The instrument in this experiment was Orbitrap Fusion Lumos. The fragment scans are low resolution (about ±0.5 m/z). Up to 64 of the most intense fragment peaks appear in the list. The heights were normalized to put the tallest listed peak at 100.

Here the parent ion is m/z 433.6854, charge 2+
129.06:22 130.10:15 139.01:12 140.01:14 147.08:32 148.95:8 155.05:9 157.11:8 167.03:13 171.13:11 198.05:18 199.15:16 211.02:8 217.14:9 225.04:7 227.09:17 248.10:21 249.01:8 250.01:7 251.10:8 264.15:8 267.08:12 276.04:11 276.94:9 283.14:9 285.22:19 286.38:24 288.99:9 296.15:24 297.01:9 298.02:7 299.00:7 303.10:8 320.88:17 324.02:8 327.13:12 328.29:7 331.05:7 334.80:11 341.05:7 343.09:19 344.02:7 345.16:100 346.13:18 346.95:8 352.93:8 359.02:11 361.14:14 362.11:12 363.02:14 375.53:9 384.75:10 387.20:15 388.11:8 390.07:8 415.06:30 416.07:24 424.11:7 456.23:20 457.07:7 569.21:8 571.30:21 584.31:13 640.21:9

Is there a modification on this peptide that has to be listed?
Yes. Reportable: phosphorylation on S3.

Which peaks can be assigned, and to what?
129.06 → b2
147.08 → y1
198.05 → b3-H3PO4
248.10 → y2
286.38 → y5²⁺
296.15 → b3
345.16 → y3
384.75 → prec-H3PO4²⁺
424.11 → b5-H3PO4
456.23 → y4-H2O
457.07 → y4-H2O+i
571.30 → y5

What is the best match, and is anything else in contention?
GAS(ph)PEPTK
Match confidence: almost certain
Other contenders: none

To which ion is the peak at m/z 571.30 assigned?
m/z 571.30 represents y5, namely the last 5 residues (PEPTK), charge 1+.

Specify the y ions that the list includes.
y1, y2, y3 and y5.

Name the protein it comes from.
Actin filament-associated protein 1-like 1 (Afap1l1, Q8BZI0), residues 95 to 102.